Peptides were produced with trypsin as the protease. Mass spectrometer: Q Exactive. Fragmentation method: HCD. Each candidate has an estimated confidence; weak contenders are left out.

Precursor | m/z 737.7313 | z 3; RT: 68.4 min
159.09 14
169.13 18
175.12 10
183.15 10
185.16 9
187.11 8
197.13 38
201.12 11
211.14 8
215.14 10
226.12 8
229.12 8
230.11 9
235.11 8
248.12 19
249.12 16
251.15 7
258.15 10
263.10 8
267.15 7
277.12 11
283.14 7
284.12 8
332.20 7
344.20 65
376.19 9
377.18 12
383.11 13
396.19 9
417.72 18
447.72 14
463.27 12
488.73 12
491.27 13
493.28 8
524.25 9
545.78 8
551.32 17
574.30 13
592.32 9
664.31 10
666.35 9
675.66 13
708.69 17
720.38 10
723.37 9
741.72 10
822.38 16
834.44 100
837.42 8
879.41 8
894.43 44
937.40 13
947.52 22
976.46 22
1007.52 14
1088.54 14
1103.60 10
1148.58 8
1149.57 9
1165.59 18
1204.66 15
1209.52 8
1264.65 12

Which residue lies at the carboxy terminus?
The residue is lysine (K).

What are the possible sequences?
HLELTENGITGVIPADFGSLK
Estimated confidence: 0.90

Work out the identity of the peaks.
{"551.32": "y5", "666.35": "y6", "834.44": "y8", "417.72": "y8++", "947.52": "y9", "1103.60": "y11", "1204.66": "y12", "251.15": "b2", "493.28": "b4", "723.37": "b6", "837.42": "b7", "894.43": "b8", "447.72": "b8++", "1007.52": "b9", "1165.59": "b11", "1264.65": "b12", "545.78": "b10-H2O++", "258.15": "internal TGV", "284.12": "internal PAD"}

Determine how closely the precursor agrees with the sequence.
m/z calculated: 737.7267. Resulting error: +6.2 ppm.

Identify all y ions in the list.
y5, y6, y8, y9, y11 and y12.

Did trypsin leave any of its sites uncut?
None present.